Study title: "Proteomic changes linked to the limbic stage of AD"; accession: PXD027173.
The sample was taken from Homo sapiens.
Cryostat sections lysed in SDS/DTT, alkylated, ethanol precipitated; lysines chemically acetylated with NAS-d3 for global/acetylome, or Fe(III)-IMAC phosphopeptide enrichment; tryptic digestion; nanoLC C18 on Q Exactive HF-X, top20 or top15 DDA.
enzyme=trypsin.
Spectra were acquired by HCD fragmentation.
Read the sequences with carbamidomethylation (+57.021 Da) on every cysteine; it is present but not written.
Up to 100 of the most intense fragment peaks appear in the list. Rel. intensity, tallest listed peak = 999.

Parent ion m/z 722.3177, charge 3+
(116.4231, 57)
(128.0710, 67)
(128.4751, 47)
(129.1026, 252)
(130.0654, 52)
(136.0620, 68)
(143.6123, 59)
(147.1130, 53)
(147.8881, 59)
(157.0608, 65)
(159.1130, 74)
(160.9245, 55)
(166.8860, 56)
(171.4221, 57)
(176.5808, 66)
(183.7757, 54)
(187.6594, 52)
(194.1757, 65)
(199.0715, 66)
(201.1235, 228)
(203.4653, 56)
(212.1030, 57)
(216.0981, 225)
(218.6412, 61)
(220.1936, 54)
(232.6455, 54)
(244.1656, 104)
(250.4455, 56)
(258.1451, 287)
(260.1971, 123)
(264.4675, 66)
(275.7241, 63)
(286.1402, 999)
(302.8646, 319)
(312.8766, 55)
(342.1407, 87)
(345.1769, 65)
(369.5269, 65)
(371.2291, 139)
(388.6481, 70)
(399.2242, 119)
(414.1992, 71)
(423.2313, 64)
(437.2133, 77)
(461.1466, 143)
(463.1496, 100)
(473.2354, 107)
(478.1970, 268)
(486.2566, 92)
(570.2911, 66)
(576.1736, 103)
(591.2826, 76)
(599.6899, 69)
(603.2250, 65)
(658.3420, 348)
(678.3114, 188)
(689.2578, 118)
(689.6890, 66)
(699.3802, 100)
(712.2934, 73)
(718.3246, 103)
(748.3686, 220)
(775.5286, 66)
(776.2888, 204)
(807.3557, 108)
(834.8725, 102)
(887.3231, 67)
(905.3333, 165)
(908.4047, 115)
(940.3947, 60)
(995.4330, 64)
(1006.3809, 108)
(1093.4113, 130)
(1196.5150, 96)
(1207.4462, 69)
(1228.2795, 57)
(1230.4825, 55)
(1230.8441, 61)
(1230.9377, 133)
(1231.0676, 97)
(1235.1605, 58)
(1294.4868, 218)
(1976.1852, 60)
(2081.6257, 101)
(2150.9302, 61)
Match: GDIISQSGLSNSTESLDS[Phospho]M[Oxidation]K
ID confidence: 99%
Lower-ranked matches: none found
Modified residues: phosphorylation on S18 and oxidation on M19
Calculated monoisotopic mass: 2163.9243 Da
Precursor mass error: +3.2 ppm
Bond coverage: 13 of 19
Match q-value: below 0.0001
Source protein: Disks large-associated protein 1 (DLGAP1, O14490)
Organism: Homo sapiens
Observed mass: 2163.931 Da
Order taken from the database: G1-I3, Q6-L9, S18-M19
Marked peaks: 286.14 is b3, 258.15 is a3, 478.20 is y4-H3PO4, 129.10 is y1-H2O, 201.12 is internal IS, 216.10 is internal SQ, 1294.49 is y11, 776.29 is y6, 678.31 is y6-H3PO4, 905.33 is y7, 461.15 is y3, 371.23 is a4, 1093.41 is y9, 399.22 is b4, 689.26 is y5, 908.40 is y8-H3PO4, 807.36 is y7-H3PO4, 1006.38 is y8, 576.17 is y4, 834.87 is y16-H3PO4^2, 1196.52 is y11-H3PO4, 486.26 is b5, 591.28 is y5-H3PO4, 712.29 is y6-CH4SO, 388.65 is y6^2, 1207.45 is y10, 887.32 is y7-H2O, 345.18 is internal SGLS, 995.43 is y9-H3PO4, 940.39 is y17^2, 1230.48 is y11-CH4SO, 147.11 is y1